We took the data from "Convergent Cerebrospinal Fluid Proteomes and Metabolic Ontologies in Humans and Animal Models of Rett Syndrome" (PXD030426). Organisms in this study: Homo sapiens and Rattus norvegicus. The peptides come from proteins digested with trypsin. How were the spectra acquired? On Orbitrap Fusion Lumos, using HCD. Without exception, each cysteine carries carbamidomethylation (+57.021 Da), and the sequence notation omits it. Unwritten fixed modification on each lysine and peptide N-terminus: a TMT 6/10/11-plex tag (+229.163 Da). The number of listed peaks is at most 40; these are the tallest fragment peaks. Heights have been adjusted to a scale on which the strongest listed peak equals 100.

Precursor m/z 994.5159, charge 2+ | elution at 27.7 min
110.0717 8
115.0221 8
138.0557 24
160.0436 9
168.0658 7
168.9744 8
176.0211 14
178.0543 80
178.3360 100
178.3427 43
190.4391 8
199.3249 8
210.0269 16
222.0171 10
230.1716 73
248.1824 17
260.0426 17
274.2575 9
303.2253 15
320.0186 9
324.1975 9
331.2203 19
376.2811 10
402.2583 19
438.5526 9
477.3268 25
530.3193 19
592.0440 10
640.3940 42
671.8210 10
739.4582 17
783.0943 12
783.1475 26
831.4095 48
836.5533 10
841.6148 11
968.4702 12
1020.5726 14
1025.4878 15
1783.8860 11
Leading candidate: TAQEGDHGSHVYTK, 99%
Mods: only the fixed ones; Calculated monoisotopic mass: 1987.0165 Da; Mass error: +0.4 ppm; Bond coverage: 10 of 13
Explained peaks: {"imm(H)": 110.0717, "intact tag": 230.1716, "a_1": 303.2253, "b_1": 331.2203, "y_1": 376.2811, "b_2": 402.2583, "y_2": 477.3268, "b_3": 530.3193, "y_3": 640.3940, "y_4": 739.4582, "b_6": 831.4095, "b_7": 968.4702, "y_7": 1020.5726, "b_8": 1025.4878}